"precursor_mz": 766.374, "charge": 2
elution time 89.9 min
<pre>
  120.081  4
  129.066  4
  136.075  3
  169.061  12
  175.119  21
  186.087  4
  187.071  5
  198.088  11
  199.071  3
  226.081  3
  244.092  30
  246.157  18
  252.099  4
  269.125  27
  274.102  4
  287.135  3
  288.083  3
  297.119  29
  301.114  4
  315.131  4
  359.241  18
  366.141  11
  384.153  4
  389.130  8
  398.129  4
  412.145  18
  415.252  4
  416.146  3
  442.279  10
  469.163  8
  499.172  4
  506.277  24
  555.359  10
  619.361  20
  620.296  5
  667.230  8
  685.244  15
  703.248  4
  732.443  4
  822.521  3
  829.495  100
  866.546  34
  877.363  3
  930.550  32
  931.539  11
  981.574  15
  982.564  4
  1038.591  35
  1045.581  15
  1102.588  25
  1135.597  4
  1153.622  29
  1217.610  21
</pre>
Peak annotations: y1 +R 175.119 | y2 +A 246.157 | y3 +I 359.241 | y4 +M[+15.9949] 506.277 | y5 +L 619.361 | y6 +L 732.443 | y7 +P 829.495 | y7++ 415.252 | y8 +T 930.550 | y9 +D 1045.581 | y10 +G 1102.588 | y11 +D 1217.610 | b2 +EG 187.071 | b3 +G 244.092 | b4 +A 315.131 | b8 703.248 | y4-CH4SO 442.279 | y5-CH4SO 555.359 | y8-CH4SO 866.546 | y9-CH4SO 981.574 | y10-CH4SO 1038.591 | y11-CH4SO 1153.622 | b2-H2O 169.061 | b3-H2O 226.081 | b4-H2O 297.119 | b5-H2O 412.145 | b6-H2O 469.163 | b8-H2O 685.244 | a4 287.135 | internal GA 129.066 | internal GGA 186.087 | internal GDT 274.102 | internal DGD 288.083 | internal GGAD 301.114 | internal DGDT 389.130
Possible sequences:
1. EGGADGDTPLLM[+15.9949]IAR (secure)
Mods: oxidation on M12 | Elemental formula: C63H106N18O24S | Calculated monoisotopic mass: 1530.7348 Da | Explained intensity: 84% | Bond coverage: 13 of 14 | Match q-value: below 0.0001 | Source protein: Uncharacterized protein (CHLRE_11g467773v5, A8JC06) | Location: 104-118 | Species: Chlamydomonas reinhardtii

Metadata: Sample: Chlamydomonas reinhardtii. Sample details: material: soluble secretome of mating gametes; extract: SDS-PAGE gel slice, tryptic digest. For digestion, trypsin was used. Mass spectrometer used: Orbitrap Fusion.